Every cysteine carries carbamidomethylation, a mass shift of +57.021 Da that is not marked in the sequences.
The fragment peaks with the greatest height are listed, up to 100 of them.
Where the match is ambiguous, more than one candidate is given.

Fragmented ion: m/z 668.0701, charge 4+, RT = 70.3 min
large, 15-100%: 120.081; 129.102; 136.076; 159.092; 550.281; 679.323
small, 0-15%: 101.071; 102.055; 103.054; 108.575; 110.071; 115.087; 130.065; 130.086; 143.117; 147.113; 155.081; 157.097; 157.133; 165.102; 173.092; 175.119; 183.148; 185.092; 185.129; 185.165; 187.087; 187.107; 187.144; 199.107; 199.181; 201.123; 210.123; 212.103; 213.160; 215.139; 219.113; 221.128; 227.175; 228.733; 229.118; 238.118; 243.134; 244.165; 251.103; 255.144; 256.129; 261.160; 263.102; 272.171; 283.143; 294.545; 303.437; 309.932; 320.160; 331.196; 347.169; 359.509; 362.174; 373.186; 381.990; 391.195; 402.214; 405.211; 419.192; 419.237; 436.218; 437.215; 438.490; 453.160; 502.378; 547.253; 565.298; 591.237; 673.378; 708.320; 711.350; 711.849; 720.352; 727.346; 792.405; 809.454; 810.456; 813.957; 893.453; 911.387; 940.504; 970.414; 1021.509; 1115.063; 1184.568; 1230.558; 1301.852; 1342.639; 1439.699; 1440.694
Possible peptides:
* GVYSSDVFDIFPGTYQTLEMFPR, probability 0.99
Calculated monoisotopic mass: 2668.2519 Da
Mass error: -0.2 ppm
Explained intensity: 67%
Backbone bonds with an ion: 15 of 22
Protein's organism: Homo sapiens
Observed mass: 2668.251 Da
Fragment ions:
| m/z | ion |
|---|---|
| 101.071 | Imm-Q |
| 102.055 | Imm-E |
| 120.081 | Imm-F |
| 129.102 | a(2) |
| 136.076 | Imm-Y |
| 155.081 | PG internal |
| 157.097 | b(2) |
| 175.119 | y(1) |
| 187.144 | TL-28 internal |
| 201.123 | DI-28 internal |
| 210.123 | y(3)^2 |
| 215.139 | TL internal |
| 229.118 | DI internal |
| 238.118 | PGT-18 internal |
| 243.134 | LE internal |
| 251.103 | YS internal |
| 255.144 | y(2)-17 |
| 256.129 | PGT internal |
| 261.160 | IF internal |
| 263.102 | FD internal |
| 272.171 | y(2) |
| 320.160 | b(3) |
| 402.214 | y(3)-17 |
| 419.192 | PGTY internal |
| 419.237 | y(3) |
| 453.160 | YSSD internal |
| 547.253 | PGTYQ internal |
| 550.281 | y(4) |
| 591.237 | b(6)-18 |
| 679.323 | y(5) |
| 708.320 | b(7) |
| 711.350 | y(12)-18^2 |
| 711.849 | y(12)-18^2 isotope |
| 720.352 | y(12)^2 |
| 792.405 | y(6) |
| 893.453 | y(7) |
| 970.414 | b(9) |
| 1021.509 | y(8) |
| 1184.568 | y(9) |
| 1230.558 | b(11) |
| 1342.639 | y(11) |
| 1439.699 | y(12) |
| 1440.694 | y(12) isotope |

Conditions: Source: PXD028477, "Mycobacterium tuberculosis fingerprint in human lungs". Species listed for the study: Homo sapiens and Mycobacterium tuberculosis H37Rv. The sample: material: exhaled breath condensate; extract: total protein, trypsin digest. Protease used: trypsin. Acquisition was done on Q Exactive HF-X.